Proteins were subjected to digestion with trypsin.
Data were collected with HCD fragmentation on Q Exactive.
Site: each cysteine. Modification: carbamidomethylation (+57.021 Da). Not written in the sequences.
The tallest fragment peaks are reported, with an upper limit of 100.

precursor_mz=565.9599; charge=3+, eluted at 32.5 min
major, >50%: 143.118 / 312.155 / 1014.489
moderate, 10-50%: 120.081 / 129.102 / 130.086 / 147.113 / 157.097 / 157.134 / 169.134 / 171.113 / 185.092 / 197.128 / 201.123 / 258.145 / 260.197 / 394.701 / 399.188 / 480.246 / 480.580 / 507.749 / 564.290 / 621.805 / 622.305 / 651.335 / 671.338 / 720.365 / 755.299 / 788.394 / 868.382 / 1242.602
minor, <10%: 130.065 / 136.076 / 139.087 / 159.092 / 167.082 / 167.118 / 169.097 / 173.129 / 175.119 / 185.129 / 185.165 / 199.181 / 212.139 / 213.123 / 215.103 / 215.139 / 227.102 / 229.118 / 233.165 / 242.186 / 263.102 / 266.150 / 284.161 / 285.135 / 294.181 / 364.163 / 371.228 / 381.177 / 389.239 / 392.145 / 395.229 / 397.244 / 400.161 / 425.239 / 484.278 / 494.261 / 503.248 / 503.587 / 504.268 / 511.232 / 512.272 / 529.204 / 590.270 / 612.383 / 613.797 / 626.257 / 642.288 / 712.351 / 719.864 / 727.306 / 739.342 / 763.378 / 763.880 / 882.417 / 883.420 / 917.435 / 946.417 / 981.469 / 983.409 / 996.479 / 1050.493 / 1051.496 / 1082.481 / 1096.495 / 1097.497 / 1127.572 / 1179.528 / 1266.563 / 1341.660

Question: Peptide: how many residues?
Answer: It contains 15 residues.

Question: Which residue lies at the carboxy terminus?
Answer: K (lysine).

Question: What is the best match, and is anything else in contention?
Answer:
- GLSPVDLPEHFDEIK (very high, 99%)

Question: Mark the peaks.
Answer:
120.081: immonium F
129.102: y1-H2O
130.086: y1-NH3
143.118: a2
147.113: y1
157.097: int. SP-CO
167.082: int. SP-H2O
169.134: int. PV-CO
171.113: b2
173.129: int. LS-CO
185.092: int. SP
197.128: int. PV
201.123: int. LS
215.103: int. VD
227.102: int. PE
229.118: int. DL
242.186: y2-H2O
258.145: b3
260.197: y2
263.102: int. FD
266.150: int. SPV-H2O
284.161: int. SPV
285.135: int. HF
312.155: int. PVD
364.163: int. PEH
371.228: y3-H2O
389.239: y3
392.145: int. FDE
394.701: y6^2
397.244: int. LSPV
399.188: int. SPVD
400.161: int. HFD
425.239: int. PVDL
480.246: y12^3
480.580: y12^3+i
504.268: y4
507.749: y8^2
511.232: int. PEHF
529.204: int. EHFD
564.290: y9^2
621.805: y10^2
622.305: y10^2+i
626.257: int. PEHFD
651.335: y5
671.338: y11^2
719.864: y12^2
720.365: y12^2+i
755.299: int. PEHFDE
763.378: y13^2
788.394: y6
917.435: y7
996.479: y8-H2O
1014.489: y8
1127.572: y9
1242.602: y10
1341.660: y11